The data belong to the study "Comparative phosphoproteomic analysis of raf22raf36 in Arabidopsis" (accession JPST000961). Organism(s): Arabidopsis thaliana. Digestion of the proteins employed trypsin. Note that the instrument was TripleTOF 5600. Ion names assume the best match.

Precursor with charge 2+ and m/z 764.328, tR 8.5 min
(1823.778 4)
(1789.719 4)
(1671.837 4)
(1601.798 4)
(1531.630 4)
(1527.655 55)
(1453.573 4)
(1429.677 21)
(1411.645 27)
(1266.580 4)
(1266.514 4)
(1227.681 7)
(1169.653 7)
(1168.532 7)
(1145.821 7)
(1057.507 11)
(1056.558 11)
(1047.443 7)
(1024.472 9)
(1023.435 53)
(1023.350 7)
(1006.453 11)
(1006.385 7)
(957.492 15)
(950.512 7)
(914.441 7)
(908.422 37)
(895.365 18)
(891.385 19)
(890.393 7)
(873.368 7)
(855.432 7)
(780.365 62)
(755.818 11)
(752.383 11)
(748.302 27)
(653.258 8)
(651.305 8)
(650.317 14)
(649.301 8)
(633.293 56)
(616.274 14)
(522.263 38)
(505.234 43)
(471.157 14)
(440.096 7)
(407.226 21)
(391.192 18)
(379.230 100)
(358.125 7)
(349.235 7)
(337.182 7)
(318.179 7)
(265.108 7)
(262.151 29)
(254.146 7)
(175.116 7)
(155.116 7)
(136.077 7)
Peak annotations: y1 = 175.116 | y2 = 262.151 | y3 = 391.192 | y4 = 505.234 | y5 = 633.293 | y6 = 780.365 | y7 = 908.422 | b6 = 748.302 | b7 = 895.365 | b8 = 1023.435 | b10 = 1266.514 | y5-NH3 = 616.274 | y7-NH3 = 891.385 | b4-H3PO4 = 407.226 | b5-H3PO4 = 522.263 | b6-H3PO4 = 650.317 | b8-NH3 = 1006.385 | b10-H3PO4 = 1168.532 | prec-NH3(2+) = 755.818 | prec = 1527.655
What it could be:
1. [Gln->pyro-Glu]-QLS[Phospho]LDQFQNESR 99%
Monoisotopic mass: 1526.6403 Da
Intensity explained: 57%
Order not shown by the fragments: Q1-D5